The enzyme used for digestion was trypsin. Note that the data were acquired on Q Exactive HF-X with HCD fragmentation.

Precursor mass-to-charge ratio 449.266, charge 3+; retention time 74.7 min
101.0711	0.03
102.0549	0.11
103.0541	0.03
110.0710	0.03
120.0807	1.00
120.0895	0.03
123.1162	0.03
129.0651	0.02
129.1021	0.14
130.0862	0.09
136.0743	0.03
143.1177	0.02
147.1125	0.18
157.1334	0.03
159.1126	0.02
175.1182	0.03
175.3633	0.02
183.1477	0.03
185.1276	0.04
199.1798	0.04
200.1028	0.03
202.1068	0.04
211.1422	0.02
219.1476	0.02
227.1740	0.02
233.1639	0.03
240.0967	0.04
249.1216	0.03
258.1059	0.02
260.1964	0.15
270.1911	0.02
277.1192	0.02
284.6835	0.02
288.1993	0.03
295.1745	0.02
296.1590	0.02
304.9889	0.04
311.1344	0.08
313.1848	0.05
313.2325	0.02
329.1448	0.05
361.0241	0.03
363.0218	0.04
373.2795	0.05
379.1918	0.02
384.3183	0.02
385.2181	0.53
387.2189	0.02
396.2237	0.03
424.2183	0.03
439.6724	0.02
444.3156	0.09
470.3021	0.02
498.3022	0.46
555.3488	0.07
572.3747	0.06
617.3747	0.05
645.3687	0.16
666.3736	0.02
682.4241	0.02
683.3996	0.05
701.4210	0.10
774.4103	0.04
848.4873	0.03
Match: RLDIFEQAILK 99%
Molecular formula: C62H104N16O17
Calculated monoisotopic mass: 1344.7765 Da
Bond coverage: 9 of 10
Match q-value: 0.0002
Order not shown by the fragments: R1-L2
Ion assignments: immonium Q (101.0711) | immonium E (102.0549) | immonium F (120.0807) | y1-H2O (129.1021) | y1-NH3 (130.0862) | y1 (147.1125) | AI-CO internal (157.1334) | AI internal (185.1276) | IL-CO internal (199.1798) | QA internal (200.1028) | IL internal (227.1740) | EQ-H2O internal (240.0967) | FE-CO internal (249.1216) | EQ internal (258.1059) | y2 (260.1964) | b2 (270.1911) | FE internal (277.1192) | EQA-H2O internal (311.1344) | QAI internal (313.1848) | EQA internal (329.1448) | y3 (373.2795) | b6-NH3^2 (379.1918) | b3 (385.2181) | y4 (444.3156) | b4 (498.3022) | y5-NH3 (555.3488) | y5 (572.3747) | a5 (617.3747) | b5 (645.3687) | y6-H2O (683.3996) | y6 (701.4210) | b6 (774.4103) | y7 (848.4873)